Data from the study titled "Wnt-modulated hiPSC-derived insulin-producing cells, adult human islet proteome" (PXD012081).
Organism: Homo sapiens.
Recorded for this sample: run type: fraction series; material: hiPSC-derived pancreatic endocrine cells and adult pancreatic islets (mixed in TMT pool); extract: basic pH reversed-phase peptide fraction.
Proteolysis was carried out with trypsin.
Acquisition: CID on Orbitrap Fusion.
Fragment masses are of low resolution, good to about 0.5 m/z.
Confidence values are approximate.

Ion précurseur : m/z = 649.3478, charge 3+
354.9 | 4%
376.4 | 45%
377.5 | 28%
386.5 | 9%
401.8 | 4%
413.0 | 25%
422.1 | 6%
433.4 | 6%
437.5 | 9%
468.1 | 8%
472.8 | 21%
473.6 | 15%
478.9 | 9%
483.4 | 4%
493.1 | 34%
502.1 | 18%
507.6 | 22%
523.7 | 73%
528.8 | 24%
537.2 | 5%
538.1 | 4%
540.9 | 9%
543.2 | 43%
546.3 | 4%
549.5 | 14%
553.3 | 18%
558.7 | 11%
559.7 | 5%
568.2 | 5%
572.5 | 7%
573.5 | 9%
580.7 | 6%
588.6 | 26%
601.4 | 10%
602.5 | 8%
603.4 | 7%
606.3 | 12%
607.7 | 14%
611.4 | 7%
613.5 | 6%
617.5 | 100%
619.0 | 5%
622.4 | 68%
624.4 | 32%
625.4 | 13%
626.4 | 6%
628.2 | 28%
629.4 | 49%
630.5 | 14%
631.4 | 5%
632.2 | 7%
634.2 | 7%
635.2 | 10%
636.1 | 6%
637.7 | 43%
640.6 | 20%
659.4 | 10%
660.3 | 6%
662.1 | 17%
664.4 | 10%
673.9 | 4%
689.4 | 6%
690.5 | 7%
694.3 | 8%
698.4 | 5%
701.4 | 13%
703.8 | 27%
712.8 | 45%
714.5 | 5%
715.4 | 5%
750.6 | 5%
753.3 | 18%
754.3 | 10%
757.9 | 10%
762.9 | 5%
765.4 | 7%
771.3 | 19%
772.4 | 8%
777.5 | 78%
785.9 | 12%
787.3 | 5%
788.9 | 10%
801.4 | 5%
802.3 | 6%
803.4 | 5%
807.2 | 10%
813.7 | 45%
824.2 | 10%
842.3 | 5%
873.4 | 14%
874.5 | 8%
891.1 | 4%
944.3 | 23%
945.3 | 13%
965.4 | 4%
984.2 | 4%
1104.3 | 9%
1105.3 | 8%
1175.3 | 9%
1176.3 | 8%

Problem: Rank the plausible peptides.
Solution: [+229.1629]-QGLTPFAC[+57.0215]AM[+15.9949]TFK[+229.1629]
Probability: 0.99

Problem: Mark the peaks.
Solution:
| m/z | ion |
|---|---|
| 376.4 | y1 +K[+229.1629] |
| 624.4 | y3 +TF |
| 771.3 | y4 +M[+15.9949] |
| 502.1 | y6++ +C[+57.0215]A |
| 537.2 | y7++ +A |
| 659.4 | y9++ +PF |
| 629.4 | b4 |
| 873.4 | b6 +PF |
| 437.5 | b6++ |
| 472.8 | b7++ +A |
| 588.6 | b9++ +C[+57.0215]A |
| 662.1 | b10++ +M[+15.9949] |
| 712.8 | b11++ +T |
| 606.3 | y3-H2O |
| 785.9 | b12++ or y12-H2O++ |
| 625.4 | y3 iso1 |
| 630.5 | b4 iso1 |
| 772.4 | y4 iso1 |
| 874.5 | b6 iso1 |